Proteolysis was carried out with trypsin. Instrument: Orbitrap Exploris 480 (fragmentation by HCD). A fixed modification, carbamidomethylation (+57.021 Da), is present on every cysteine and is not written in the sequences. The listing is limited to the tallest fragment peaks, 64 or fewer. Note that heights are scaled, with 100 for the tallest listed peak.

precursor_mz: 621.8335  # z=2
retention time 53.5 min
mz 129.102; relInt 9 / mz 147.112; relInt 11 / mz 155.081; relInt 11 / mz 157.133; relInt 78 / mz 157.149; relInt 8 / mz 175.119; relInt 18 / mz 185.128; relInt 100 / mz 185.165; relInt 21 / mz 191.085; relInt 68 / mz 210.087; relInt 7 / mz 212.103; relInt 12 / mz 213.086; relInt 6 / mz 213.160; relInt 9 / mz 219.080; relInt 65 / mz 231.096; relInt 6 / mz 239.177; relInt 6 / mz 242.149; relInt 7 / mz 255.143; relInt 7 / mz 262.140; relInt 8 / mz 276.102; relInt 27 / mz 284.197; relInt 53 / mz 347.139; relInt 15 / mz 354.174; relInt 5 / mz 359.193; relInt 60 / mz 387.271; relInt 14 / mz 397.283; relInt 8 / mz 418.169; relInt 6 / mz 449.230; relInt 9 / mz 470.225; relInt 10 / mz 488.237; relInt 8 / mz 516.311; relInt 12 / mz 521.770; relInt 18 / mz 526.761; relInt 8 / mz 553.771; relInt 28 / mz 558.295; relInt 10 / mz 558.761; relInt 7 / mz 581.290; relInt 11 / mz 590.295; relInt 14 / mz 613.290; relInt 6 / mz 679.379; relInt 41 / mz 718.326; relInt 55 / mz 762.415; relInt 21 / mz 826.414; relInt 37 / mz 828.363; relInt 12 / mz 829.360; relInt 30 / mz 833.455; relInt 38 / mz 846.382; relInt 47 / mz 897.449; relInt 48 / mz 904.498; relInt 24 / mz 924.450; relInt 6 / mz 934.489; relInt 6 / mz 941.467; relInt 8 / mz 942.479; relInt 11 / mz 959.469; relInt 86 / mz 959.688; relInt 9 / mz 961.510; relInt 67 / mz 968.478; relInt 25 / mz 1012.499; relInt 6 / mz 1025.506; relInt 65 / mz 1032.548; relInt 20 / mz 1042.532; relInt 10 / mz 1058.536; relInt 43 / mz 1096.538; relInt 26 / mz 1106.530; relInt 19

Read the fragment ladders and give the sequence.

For precursor m/z 621.8335 and charge 2+: neutral mass 1241.652 Da.

The y series is read from the C-terminus and starts from water plus a proton (19.018):
y1 147.112: +128.094 = K
y2 262.140: +115.028 = D
y3 359.193: +97.053 = P
y4 488.237: +129.044 = E
y6 718.326: +230.089 = possibly E + T, or M + V (order not shown)
y7 846.382: +128.056 = Q
y8 959.469: +113.087 = L/I
y9 1058.536: +99.067 = V
The last y ion falls 184.12 short of MH+, which corresponds to possibly A + L/I (order not shown)

For the b series, read from the N-terminus and start from a proton (1.007):
b2 185.128: +184.121 = possibly A + L/I (order not shown)
b3 284.197: +99.069 = V
b4 397.283: +113.086 = L/I
b(n) 1096.538: +699.255 = a gap, left open
Taking water and the last b ion from MH+ leaves 128.11 = K

What the steps support is <gap 184.121>VLQ<gap 230.089>EPDK; they leave the rest open. Leu and Ile weigh the same, so both are written L.

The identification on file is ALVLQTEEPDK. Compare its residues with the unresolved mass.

184.121 = AL (calculated 184.121)
230.089 = TE (calculated 230.090)
Total: 1241.650 Da calculated, 1241.652 Da from the precursor.

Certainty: 0.99
Explained peaks: 129.102 (y1-H2O), 147.112 (y1), 157.133 (a2), 185.128 (b2), 185.165 (int(LV-CO)), 213.086 (int(PD)), 213.160 (int(LV)), 231.096 (int(TE)), 242.149 (int(LQ)), 262.140 (y2), 284.197 (b3), 359.193 (y3), 397.283 (b4), 470.225 (y4-H2O), 488.237 (y4), 718.326 (y6), 828.363 (y7-H2O), 829.360 (y7-NH3), 846.382 (y7), 941.467 (y8-H2O), 959.469 (y8), 1058.536 (y9), 1096.538 (b10)